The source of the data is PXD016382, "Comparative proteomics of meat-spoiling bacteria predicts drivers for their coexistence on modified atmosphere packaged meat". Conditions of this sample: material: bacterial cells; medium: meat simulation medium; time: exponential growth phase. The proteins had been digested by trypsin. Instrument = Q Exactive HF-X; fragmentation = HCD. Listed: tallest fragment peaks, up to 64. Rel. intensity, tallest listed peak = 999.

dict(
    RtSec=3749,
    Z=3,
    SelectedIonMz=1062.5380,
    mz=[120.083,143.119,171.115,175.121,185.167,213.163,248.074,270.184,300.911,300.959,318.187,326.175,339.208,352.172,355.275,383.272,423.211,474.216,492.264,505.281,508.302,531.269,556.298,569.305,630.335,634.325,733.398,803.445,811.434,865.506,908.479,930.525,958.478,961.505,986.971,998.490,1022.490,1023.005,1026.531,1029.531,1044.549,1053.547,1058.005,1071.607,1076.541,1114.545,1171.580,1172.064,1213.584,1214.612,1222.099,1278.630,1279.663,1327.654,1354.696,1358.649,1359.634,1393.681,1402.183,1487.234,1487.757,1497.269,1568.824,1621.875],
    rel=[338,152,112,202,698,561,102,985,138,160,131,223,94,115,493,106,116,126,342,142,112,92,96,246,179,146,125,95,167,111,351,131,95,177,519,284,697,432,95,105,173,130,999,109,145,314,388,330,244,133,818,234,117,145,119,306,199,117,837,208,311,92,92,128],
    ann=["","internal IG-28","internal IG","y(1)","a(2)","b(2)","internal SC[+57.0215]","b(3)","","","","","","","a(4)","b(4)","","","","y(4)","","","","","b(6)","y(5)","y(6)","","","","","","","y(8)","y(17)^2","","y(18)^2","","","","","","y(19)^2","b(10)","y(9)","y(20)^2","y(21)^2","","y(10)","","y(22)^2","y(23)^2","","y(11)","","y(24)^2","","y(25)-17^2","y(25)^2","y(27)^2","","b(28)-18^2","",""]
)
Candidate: VIGISC[+57.0215]ITNLAAGMQESLNHDEVVETTQR [very high, 99%]
Mods: carbamidomethylation on C6
Calculated monoisotopic mass: 3184.5493 Da
Mass error: +13.5 ppm
Intensity explained: 64%
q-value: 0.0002
Protein match: Purine nucleoside phosphorylase (RAK27_17435, A0AAW9K6X1)
Location: 229-257
Measured neutral mass: 3184.592 Da